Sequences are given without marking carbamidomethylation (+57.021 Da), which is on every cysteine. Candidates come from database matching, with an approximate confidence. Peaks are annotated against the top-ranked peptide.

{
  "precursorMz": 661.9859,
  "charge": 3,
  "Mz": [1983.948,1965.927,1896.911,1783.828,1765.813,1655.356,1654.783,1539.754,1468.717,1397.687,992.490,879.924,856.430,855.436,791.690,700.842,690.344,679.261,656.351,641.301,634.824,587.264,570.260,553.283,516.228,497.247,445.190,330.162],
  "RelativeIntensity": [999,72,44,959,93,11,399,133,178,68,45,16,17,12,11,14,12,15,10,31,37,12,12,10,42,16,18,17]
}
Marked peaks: {"570.260": "y4", "641.301": "y5 +A", "855.436": "y6 +K[+86.0368]", "992.490": "y7 +H", "553.283": "y8²⁺ +I", "634.824": "y9²⁺ +Y", "1397.687": "y10 +E", "1468.717": "y11 +A", "1539.754": "y12 +A", "1654.783": "y13 +D", "1783.828": "y14 +E", "1896.911": "y15 +L", "330.162": "b3 +SLE", "445.190": "b4 +D", "516.228": "b5 +A", "587.264": "b6 +A", "690.344": "y10-H2O²⁺", "1765.813": "y14-H2O", "1983.948": "prec"}
Rank 1: SLEDAAEYIHK[+86.0368]AEHER
Probability correct: 90%
Other possibilities: none
Calculated monoisotopic mass: 1982.9334 Da | Matched intensity: 95% | Bonds covered: 12 of 15 | Neutral mass: 1982.936 Da

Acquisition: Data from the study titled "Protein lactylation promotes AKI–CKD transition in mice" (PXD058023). Sample organism: Mus musculus. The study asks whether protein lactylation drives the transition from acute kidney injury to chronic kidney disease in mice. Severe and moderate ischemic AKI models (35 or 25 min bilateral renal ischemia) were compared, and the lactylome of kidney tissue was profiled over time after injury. Conditions of this sample: material: kidney. Digestion: trypsin. Instrument for these spectra: timsTOF Pro. The peak lists were processed by MaxQuant, which moves fragments of known charge to their 1+ m/z.